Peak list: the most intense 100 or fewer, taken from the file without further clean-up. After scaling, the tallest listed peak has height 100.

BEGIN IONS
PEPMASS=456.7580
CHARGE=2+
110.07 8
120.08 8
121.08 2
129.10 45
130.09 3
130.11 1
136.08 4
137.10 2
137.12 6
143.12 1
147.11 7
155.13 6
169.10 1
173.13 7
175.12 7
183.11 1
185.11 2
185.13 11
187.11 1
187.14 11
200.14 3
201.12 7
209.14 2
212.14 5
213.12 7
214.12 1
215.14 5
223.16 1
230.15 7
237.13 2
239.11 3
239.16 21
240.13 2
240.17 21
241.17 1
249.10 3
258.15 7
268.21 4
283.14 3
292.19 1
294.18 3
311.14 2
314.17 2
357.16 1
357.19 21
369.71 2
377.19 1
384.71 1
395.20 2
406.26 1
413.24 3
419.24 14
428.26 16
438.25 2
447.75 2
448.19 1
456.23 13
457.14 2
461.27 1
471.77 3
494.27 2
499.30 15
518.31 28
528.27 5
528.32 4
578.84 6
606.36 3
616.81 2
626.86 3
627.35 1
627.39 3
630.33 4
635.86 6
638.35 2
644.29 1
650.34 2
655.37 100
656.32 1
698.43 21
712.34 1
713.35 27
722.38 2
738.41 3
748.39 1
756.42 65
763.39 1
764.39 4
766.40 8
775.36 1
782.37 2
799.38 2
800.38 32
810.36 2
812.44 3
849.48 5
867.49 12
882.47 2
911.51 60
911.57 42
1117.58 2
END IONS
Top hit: [+57.0215]-VTHVMIR - 65%
Peak labels: 175.12 is y1, 419.24 is y3, 518.31 is y4, 655.37 is y5, 756.42 is y6, 258.15 is b2, 395.20 is b3, 494.27 is b4, 738.41 is b6, 638.35 is y5-NH3, 240.13 is b2-H2O, 377.19 is b3-H2O, 129.10 is a1, 230.15 is a2, 447.75 is parent-H2O++, 110.07 is immonium H, 130.11 is a1 M+1

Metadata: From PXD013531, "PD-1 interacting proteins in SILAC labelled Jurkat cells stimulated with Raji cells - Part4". The sample was sourced from Homo sapiens. Sample details: strain: Jurkat T cells with heavy-labelled Raji B cells; material: PD-1-OST affinity-purified complexes from cell lysate; extract: Strep-Tactin affinity purification. The peptides come from proteins digested with trypsin. The instrument used was Orbitrap Fusion Lumos. Note that fragments of known charge are reported as if singly charged.